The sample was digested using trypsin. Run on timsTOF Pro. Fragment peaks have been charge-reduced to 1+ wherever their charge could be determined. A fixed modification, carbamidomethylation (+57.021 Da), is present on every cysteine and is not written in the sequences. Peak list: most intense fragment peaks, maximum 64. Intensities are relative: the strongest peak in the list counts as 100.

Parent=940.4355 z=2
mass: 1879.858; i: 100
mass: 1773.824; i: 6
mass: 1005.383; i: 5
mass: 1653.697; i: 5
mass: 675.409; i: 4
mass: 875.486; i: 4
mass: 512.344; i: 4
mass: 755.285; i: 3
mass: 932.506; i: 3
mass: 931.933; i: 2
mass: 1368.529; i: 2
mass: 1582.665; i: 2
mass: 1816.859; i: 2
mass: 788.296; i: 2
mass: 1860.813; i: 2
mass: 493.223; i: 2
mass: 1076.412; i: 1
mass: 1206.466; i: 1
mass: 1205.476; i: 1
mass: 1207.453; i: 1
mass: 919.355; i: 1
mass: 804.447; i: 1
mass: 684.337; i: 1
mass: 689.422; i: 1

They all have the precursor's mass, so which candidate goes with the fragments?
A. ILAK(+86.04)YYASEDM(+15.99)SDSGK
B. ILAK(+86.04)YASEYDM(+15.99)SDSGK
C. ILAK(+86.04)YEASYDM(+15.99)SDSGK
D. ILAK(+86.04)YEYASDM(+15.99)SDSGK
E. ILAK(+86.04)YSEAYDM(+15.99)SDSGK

ILAK(+86.04)YEASYDM(+15.99)SDSGK, listed as C.

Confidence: high
Peak labels:
493.223 y5
512.344 b4
675.409 b5
755.285 y7
804.447 b6
875.486 b7
931.933 precursor-NH3++
1005.383 y9
1076.412 y10
1205.476 y11
1368.529 y12
1582.665 y13
1653.697 y14
1879.858 precursor